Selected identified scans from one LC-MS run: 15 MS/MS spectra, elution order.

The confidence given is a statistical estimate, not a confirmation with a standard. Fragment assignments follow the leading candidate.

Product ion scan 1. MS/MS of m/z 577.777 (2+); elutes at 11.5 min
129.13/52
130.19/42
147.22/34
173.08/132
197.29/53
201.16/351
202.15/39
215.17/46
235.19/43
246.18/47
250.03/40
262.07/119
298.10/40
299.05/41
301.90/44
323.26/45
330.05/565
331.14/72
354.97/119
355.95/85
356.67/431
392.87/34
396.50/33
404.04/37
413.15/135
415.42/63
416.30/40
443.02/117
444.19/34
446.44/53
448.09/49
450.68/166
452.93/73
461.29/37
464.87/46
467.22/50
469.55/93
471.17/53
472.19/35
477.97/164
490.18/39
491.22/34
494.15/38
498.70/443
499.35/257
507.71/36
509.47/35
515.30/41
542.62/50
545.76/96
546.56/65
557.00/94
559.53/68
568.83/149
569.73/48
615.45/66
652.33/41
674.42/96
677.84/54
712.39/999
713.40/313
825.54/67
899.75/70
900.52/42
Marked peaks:
262.07	y2
712.39	y6
356.67	y6^2
413.15	y7^2
201.16	b2
330.05	b3
443.02	b4
173.08	a2
477.97	y4 or y8^2
568.83	precursor-H2O^2
444.19	b4 isotope
713.40	y6 isotope
Peptide: AEEIPHSESR
Conf.: 99%

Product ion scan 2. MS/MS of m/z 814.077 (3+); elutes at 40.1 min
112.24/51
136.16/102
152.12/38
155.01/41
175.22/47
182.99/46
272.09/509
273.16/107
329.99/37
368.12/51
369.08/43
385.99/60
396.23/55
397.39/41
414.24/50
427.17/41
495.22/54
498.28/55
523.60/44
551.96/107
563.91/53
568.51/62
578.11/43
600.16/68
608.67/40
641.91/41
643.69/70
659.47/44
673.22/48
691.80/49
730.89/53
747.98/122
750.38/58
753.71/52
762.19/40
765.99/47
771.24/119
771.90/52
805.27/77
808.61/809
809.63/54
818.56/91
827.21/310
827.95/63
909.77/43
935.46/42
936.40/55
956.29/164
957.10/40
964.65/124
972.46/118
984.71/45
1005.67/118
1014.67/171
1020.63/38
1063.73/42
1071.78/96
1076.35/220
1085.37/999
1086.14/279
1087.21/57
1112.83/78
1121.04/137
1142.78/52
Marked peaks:
175.22	y1
272.09	y2
498.28	y4
827.21	y14^2
964.65	y16^2
1063.73	y18^2
1121.04	y20^2
771.24	y21^3
414.24	b5
673.22	b7
972.46	b18^2
1020.63	b19^2
1085.37	b20^2
182.99	b2-H2O
396.23	b5-H2O
495.22	b6-H2O
136.16	immonium Y
Peptide: EAGGVVC[Carbamidomethyl]DLQGRPAVYNRPEPR
Conf.: 99%

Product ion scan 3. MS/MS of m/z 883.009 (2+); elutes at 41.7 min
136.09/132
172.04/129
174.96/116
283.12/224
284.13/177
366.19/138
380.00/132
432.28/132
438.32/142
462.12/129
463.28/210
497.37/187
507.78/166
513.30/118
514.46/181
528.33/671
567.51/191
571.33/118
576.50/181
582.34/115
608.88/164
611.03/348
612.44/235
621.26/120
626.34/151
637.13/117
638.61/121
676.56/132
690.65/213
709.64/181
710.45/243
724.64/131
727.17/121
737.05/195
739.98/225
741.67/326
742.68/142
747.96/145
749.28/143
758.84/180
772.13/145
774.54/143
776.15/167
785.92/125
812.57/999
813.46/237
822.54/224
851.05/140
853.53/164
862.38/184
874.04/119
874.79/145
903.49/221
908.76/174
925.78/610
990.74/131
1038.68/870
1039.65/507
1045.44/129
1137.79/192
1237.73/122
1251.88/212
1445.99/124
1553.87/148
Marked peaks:
528.33	y5
741.67	y7
812.57	y8
925.78	y9
1038.68	y10
1137.79	y11
1251.88	y12
690.65	y13^2
776.15	y15^2
514.46	b5
1237.73	b12
497.37	b5-NH3
709.64	b7-H2O
710.45	b7-NH3
822.54	b8-H2O
1445.99	b15-NH3
874.04	precursor-H2O^2
742.68	y7 isotope
813.46	y8 isotope
1039.65	y10 isotope
Peptide: LTGNQNVIIANVPAGKR
Conf.: 99%

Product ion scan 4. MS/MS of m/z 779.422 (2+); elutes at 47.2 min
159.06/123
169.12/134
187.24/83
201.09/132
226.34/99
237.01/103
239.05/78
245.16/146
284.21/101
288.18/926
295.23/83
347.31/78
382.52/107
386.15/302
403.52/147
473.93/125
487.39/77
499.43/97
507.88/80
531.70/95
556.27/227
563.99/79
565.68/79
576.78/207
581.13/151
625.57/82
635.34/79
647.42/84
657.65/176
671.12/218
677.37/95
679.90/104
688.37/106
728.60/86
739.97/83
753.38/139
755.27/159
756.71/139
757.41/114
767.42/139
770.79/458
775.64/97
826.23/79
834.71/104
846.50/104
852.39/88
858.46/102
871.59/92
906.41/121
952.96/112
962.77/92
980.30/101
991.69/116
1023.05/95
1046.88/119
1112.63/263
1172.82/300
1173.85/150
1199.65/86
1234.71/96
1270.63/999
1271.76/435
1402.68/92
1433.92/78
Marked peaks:
288.18	y2
1172.82	y11
386.15	b3
499.43	b4
1270.63	b12
635.34	y12-H2O^2
581.13	b5-NH3
770.79	precursor-H2O^2
1173.85	y11 isotope
1271.76	b12 isotope
Peptide: RNDLVASVTQADIR
Conf.: 90%

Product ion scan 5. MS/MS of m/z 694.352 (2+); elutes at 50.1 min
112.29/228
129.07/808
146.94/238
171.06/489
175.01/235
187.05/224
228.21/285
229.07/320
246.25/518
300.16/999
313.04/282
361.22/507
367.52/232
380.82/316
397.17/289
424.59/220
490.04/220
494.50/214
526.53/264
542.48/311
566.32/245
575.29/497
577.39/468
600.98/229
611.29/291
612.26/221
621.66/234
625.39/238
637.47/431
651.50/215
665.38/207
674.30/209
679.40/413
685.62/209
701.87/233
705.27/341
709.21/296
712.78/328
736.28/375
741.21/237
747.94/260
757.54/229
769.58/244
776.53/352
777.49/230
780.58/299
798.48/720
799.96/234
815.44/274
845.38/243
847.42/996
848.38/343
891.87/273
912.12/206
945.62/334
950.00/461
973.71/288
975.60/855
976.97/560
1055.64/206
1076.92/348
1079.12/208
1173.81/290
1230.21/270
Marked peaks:
175.01	y1
361.22	y2
490.04	y3
577.39	y4
705.27	y5
776.53	y6
847.42	y7
975.60	y8
171.06	b2
300.16	b3
665.38	b7-H2O
685.62	precursor-H2O^2
777.49	y6 isotope
848.38	y7 isotope
Peptide: LGEIQAAQSEWR
Conf.: 99%

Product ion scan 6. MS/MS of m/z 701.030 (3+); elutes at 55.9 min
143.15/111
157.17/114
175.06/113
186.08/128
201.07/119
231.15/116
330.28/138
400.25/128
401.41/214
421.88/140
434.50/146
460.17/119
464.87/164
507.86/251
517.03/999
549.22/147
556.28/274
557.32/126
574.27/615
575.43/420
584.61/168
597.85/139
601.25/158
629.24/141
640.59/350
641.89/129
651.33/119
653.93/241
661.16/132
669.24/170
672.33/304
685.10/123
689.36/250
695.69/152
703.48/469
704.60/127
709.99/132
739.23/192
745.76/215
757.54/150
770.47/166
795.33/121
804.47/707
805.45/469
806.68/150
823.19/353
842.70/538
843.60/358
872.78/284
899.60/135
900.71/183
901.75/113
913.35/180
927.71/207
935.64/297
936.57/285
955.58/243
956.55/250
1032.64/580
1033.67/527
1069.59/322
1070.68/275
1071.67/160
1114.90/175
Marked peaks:
175.06	y1
574.27	y5
703.48	y6
804.47	y7
935.64	y8
1032.64	y9
517.03	y9^2
672.33	b6
842.70	b8
421.88	b8^2
955.58	b9
1069.59	b10
556.28	y5-H2O
640.59	b12-H2O^2
157.17	a2 or y1-H2O
704.60	y6 isotope
805.45	y7 isotope
843.60	b8 isotope
1070.68	b10 isotope
Peptide: AIRESDLGLNPMTEGQTIR
Conf.: 99%

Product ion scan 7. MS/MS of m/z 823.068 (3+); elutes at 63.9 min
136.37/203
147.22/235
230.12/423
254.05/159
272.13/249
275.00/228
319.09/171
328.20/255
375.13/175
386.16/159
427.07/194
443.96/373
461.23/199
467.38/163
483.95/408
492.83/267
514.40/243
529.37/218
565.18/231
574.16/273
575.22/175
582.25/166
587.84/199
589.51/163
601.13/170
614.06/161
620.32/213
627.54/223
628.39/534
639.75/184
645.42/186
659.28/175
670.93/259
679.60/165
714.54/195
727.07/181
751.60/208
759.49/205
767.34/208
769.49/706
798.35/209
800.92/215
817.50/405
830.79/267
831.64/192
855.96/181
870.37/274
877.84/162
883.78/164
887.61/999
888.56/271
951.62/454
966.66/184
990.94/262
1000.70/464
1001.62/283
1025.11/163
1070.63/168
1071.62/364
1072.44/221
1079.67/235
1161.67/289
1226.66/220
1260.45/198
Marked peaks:
767.34	y7
951.62	y9
1079.67	y11
1226.66	y12
614.06	y12^2
769.49	y15^2
877.84	y17^2
230.12	b2
375.13	b3-H2O
714.54	b6 or b13-H2O^2
798.35	b7-NH3 or b15-H2O^2
817.50	precursor-H2O^3
136.37	immonium Y
Peptide: TQYSFSTDPTLM[Oxidation]GAPSGHLVSVR
Conf.: 90%

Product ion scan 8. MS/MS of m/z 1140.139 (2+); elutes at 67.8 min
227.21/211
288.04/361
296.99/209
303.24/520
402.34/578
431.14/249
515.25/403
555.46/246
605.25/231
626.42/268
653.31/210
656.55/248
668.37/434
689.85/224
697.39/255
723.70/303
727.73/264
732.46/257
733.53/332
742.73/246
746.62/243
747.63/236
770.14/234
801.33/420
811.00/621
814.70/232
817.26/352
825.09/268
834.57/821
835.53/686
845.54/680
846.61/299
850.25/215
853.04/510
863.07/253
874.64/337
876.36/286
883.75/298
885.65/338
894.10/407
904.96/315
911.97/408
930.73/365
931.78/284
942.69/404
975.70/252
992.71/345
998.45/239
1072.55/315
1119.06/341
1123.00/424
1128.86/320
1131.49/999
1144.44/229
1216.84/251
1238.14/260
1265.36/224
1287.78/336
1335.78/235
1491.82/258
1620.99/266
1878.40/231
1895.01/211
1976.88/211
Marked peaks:
303.24	y3
402.34	y4
515.25	y5
1216.84	y13
1287.78	y14
1895.01	y19
992.71	b9
1335.78	b13
668.37	b13^2
1491.82	b15
746.62	b15^2
1620.99	b16
811.00	b16^2
733.53	b7-H2O
975.70	b9-NH3
1131.49	precursor-H2O^2
Peptide: ALEAPIRQIASNAGVEGSIVVGK
Conf.: 90%

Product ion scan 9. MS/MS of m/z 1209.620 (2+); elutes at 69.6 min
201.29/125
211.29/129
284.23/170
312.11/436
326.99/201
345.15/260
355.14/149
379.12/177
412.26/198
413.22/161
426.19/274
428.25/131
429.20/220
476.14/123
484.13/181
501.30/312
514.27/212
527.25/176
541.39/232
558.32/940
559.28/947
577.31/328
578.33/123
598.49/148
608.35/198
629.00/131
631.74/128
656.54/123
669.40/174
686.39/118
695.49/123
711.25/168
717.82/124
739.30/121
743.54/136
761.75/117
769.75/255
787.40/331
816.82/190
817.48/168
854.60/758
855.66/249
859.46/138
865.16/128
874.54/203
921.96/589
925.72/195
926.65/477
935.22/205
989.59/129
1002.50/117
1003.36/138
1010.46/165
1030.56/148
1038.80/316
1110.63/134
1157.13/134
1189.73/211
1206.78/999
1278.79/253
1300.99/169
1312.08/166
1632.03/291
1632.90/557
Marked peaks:
558.32	y5
686.39	y6
854.60	y8
925.72	y9
1038.80	y10
1206.78	y12
1632.03	y17
921.96	y19^2
577.31	b6
787.40	b8
541.39	y5-NH3
669.40	y6-NH3
1189.73	y12-NH3
428.25	b5-H2O
559.28	b6-H2O
578.33	b6 isotope
855.66	y8 isotope
Peptide: TSGEAMPLPADAAPALAPAQPVQSK
Conf.: 90%

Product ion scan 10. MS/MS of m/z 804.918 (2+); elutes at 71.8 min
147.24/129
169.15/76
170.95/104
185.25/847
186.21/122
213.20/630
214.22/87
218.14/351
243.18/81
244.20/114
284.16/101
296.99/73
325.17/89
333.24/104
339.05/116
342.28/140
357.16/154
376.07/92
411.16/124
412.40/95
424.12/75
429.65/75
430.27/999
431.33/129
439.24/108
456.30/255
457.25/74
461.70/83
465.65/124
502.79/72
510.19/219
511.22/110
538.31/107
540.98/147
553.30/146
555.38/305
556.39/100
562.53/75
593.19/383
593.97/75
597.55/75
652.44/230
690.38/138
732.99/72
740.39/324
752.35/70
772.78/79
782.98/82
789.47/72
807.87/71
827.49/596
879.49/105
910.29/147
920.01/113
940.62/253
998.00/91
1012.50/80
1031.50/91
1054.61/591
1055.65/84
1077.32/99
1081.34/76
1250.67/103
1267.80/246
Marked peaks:
147.24	y1
218.14	y2
333.24	y3
430.27	y4
593.19	y5
740.39	y6
827.49	y7
940.62	y8
1054.61	y9
1267.80	y11
213.20	b2
342.28	b3
456.30	b4
555.38	b5
1250.67	y11-NH3
439.24	b4-NH3
538.31	b5-NH3
652.44	b6-NH3
185.25	a2
431.33	y4 isotope
457.25	b4 isotope
556.39	b5 isotope
1055.65	y9 isotope
Peptide: VLENVNLSFYPDAK
Conf.: 99%

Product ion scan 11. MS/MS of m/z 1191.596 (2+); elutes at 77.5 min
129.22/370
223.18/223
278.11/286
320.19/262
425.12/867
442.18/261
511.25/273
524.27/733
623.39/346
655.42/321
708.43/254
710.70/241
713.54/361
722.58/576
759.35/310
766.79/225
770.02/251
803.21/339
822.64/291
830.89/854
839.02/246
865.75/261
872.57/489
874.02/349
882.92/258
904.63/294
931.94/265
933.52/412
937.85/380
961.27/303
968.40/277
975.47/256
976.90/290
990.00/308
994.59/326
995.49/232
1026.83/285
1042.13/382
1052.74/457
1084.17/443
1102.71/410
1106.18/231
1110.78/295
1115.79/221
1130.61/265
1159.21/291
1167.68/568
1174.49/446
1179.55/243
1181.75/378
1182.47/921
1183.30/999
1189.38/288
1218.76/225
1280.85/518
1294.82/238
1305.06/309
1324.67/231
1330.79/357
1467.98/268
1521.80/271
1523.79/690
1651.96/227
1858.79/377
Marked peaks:
278.11	y2
425.12	y3
524.27	y4
623.39	y5
722.58	y6
1052.74	y9
1167.68	y10
1280.85	y11
1523.79	y13
1651.96	y14
882.92	y15^2
933.52	y16^2
1102.71	b10
1330.79	b12
1858.79	b17
129.22	y1-H2O
968.40	y17-H2O^2
713.54	b7-H2O
1182.47	precursor-H2O^2
Peptide: TDVNSTIKNEIDSQDVVVFMK
Conf.: 99%

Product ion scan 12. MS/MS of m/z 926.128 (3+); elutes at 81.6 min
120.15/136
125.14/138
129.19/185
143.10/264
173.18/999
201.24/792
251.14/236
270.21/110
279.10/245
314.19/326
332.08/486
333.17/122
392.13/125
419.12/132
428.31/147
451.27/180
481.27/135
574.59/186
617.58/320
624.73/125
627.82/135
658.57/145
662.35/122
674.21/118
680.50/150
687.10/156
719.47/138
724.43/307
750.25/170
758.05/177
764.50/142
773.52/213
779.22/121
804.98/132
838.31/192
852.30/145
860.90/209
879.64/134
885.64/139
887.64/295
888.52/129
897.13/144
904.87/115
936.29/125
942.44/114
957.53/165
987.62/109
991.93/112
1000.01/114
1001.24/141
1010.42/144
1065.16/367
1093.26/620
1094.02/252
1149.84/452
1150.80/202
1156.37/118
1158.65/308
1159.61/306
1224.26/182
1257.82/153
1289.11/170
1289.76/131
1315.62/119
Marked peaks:
724.43	y6
1158.65	y10
1257.82	y11
879.64	y15^2
936.29	y16^2
624.73	y16^3
1000.01	y17^2
1093.26	y19^2
1149.84	y20^2
201.24	b2
1315.62	b23^2
129.19	y1-H2O
314.19	b3-H2O
173.18	a2
451.27	a4
120.15	immonium F
Peptide: TVMFLGEQIEDQKVTAVYFNQGMK
Conf.: 99%

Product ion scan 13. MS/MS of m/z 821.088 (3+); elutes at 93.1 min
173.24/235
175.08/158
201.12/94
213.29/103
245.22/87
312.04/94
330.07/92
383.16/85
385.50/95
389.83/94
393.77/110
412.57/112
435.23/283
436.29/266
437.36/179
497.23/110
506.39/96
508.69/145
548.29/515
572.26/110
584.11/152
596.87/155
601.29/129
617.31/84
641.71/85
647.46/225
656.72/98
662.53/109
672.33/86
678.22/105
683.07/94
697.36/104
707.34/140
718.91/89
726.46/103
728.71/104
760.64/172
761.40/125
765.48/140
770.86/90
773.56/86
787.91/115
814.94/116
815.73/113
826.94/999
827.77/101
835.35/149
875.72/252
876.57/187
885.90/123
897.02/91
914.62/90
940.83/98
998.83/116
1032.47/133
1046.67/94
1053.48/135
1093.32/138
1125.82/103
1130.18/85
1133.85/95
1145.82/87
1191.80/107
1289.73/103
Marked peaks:
175.08	y1
435.23	y3
548.29	y4
647.46	y5
760.64	y6
875.72	y7
201.12	b2
383.16	b4-H2O
173.24	a2
Peptide: TVAETQATLADGADEIDLVLPYR
Conf.: 90%

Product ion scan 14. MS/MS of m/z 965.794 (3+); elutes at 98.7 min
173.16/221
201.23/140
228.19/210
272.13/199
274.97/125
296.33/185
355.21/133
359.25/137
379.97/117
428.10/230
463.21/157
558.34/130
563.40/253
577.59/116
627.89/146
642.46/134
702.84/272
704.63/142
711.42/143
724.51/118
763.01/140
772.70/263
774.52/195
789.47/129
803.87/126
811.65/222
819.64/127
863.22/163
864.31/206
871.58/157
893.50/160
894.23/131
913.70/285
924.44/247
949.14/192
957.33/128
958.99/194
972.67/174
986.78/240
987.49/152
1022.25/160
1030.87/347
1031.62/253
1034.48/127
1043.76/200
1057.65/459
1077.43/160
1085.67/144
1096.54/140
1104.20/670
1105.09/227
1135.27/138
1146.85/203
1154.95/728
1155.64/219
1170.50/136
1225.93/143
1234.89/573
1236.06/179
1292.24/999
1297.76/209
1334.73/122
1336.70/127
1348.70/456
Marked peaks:
577.59	y5
724.51	y6
871.58	y7
986.78	y8
1057.65	y9
1170.50	y10
957.33	y17^2
1030.87	y18^2
1104.20	y19^2
1154.95	y20^2
1234.89	y21^2
201.23	b2
296.33	b3-H2O
173.16	a2
Peptide: VTINC[Carbamidomethyl]TFFNNSSPDKIADFFDSVTR
Conf.: 99%

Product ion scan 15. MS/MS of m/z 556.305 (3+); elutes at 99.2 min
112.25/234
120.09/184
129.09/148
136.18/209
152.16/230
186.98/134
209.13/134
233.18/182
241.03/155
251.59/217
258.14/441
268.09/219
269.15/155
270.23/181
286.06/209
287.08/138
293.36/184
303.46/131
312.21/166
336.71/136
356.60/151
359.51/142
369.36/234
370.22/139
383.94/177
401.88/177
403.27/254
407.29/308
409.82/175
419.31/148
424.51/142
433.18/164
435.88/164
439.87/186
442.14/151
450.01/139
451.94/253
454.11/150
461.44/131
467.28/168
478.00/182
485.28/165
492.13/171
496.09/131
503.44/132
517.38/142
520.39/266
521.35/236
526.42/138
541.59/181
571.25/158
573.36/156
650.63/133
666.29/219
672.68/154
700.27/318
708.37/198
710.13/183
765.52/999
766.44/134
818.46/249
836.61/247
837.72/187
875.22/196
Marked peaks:
419.31	y3
520.39	y4
708.37	y6
765.52	y7
836.61	y8
433.18	b3
451.94	b8^2
407.29	b7-H2O^2
258.14	a2
120.09	immonium F
766.44	y7 isotope
Peptide: WVFLATLAGSTTLMR
Conf.: 99%

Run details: The material is from Methylorubrum extorquens PA1. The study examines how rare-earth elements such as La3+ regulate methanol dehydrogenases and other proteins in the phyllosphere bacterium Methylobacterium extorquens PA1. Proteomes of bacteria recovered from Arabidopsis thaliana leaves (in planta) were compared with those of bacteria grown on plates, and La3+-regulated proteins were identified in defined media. Conditions of this sample: strain: PA1; material: bacterial cells. Proteolysis was carried out with trypsin. The measurements used Orbitrap Fusion as the mass spectrometer and HCD for fragmentation. MS2 resolution: low (0.5 m/z tolerance).